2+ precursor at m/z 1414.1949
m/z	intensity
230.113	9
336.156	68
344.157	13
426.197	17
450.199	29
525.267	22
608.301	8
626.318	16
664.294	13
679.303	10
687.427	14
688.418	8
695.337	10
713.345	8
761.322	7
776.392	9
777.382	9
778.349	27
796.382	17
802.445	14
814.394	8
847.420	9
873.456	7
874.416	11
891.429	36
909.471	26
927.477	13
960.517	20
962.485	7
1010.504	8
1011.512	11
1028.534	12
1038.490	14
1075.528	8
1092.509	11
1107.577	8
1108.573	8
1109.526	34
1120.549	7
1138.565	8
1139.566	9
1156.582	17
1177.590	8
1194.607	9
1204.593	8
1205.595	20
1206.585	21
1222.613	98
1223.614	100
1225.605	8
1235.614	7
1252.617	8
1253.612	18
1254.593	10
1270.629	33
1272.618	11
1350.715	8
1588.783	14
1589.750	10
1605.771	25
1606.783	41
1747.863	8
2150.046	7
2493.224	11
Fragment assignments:
y3: 336.156
int(TQN): 344.157
int(PAEQ): 426.197
y4: 450.199
int(PAEQV): 525.267
int(PAEQVT): 626.318
b6: 664.294
y6: 679.303
b8: 891.429
b9: 1038.490
b10-NH3: 1092.509
b10: 1109.526
b11-H2O: 1204.593
b11-NH3: 1205.595
b11: 1222.613
b11 isotope: 1223.614
y15: 1605.771
y15 isotope: 1606.783
Proposed peptide: N[+0.9840]FSADKNIFAIPAEQVTSTITQNPGY, moderate, 80%

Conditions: Derived from Segatella baroniae B14. Sample conditions: strain: B14; material: cells; medium: M2-B. Digestion enzyme: trypsin. MS instrument: Q Exactive HF | fragmentation: HCD.